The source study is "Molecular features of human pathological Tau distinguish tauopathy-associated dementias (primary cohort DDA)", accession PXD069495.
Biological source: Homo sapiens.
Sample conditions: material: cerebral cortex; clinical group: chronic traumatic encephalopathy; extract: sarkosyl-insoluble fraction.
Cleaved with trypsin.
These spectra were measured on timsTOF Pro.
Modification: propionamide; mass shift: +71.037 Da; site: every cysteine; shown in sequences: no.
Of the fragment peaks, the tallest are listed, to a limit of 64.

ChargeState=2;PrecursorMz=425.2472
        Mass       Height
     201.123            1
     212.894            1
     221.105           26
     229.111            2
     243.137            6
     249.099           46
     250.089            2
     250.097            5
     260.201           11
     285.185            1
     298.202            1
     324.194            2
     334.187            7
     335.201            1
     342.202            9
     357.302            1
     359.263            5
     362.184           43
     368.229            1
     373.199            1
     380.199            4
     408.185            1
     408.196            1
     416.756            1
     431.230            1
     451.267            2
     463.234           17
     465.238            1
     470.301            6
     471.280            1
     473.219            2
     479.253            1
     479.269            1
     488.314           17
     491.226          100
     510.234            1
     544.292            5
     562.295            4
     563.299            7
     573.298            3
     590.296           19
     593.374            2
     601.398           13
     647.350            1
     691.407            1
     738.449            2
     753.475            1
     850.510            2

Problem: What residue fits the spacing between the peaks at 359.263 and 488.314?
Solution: Gap of 129.051 observed, consistent with residue mass 129.043 for glutamate (E).

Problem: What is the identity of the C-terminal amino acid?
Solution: K, lysine.

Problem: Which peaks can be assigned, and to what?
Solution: {"260.20": "y2+ +LK", "359.26": "y3+ +V", "488.31": "y4+ +E", "601.40": "y5+ +I", "738.45": "y6+ +H", "249.10": "b2+ +[Gln->pyro-Glu]-QH", "362.18": "b3+ +I", "491.23": "b4+ +E", "590.30": "b5+ +V", "470.30": "y4-H2O+", "471.28": "y4-NH3+", "473.22": "b4-H2O+", "221.11": "a2+", "334.19": "a3+", "463.23": "a4+", "243.14": "internal-IE", "324.19": "internal-IEV-H2O", "342.20": "internal-IEV"}

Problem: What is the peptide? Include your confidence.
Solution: [Gln->pyro-Glu]-QHIEVLK (0.99)

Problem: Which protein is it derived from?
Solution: ERC protein 2 (ERC2, O15083), residues 469 to 475 (not unique: other genes encoding it, 1).

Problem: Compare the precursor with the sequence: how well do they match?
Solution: Error +5.0 ppm vs. calculated m/z 425.2451.

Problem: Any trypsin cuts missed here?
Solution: Missed sites: 0.